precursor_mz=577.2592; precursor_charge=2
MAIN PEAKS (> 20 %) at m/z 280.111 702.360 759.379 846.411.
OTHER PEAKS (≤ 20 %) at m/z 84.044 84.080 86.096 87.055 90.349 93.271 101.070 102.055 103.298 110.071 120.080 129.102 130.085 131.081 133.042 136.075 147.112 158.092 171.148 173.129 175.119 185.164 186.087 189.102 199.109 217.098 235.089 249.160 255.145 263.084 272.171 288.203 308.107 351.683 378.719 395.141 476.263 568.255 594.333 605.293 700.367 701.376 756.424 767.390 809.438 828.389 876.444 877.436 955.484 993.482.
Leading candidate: C(+57.02)FSGPEGFPR (99%)
Modifications: carbamidomethylation on C1
Elemental formula: C51H72N14O15S
Precursor error: +1.4 ppm
Explained intensity: 64%
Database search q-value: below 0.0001
Assigned peaks:
* 84.044 = imm E-H2O
* 102.055 = imm E
* 120.080 = imm F
* 133.042 = a1
* 158.092 = y1-NH3
* 175.119 = y1
* 255.145 = y2-NH3
* 272.171 = y2
* 280.111 = a2
* 308.107 = b2
* 351.683 = y6²⁺
* 395.141 = b3
* 476.263 = y4
* 568.255 = precursor-H2O²⁺
* 702.360 = y6
* 759.379 = y7
* 828.389 = y8-H2O
* 846.411 = y8
* 993.482 = y9

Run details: Sampled organism(s): Toxoplasma gondii ME49. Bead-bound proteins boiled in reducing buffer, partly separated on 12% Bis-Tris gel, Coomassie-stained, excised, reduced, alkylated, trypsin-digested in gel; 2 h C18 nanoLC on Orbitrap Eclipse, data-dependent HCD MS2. Conditions of this sample: strain: ME49; extract: in-gel tryptic digest. Proteins were cut into peptides with trypsin. Instrument | Orbitrap Eclipse.